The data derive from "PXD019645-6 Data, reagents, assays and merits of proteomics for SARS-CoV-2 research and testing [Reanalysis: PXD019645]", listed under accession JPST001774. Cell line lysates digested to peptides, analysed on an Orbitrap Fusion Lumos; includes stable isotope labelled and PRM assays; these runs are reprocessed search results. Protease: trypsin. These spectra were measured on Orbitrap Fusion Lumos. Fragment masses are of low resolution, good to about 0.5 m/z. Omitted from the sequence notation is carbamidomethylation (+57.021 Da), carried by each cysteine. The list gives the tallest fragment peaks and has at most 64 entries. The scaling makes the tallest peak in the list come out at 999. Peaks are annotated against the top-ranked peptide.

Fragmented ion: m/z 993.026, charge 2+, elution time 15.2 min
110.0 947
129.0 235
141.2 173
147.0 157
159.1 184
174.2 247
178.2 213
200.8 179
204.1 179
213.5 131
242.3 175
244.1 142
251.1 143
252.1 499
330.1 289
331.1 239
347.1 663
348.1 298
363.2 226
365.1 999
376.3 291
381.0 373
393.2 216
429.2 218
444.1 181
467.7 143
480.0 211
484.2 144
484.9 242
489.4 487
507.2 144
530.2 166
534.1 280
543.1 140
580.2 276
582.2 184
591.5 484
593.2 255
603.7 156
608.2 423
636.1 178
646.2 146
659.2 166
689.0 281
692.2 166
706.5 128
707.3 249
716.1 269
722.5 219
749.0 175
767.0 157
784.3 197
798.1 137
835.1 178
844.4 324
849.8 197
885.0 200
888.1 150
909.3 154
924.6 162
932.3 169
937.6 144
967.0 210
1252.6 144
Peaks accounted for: 110.0 [imm H], 244.1 [y2-H2O], 347.1 [b3-H2O], 365.1 [b3], 376.3 [y3], 489.4 [y4], 580.2 [a5], 608.2 [b5], 636.1 [y5], 707.3 [b6], 932.3 [b8-NH3]
Best hit: NLHNEVLEISSLFINSR, probability 90%
Mods: none | Formula: C87H141N25O28 | Calculated mass: 1984.0378 Da | Matched intensity: 30% | Residues the ladder does not order: N1-H3, N4-E5, L7-L12, N15-R17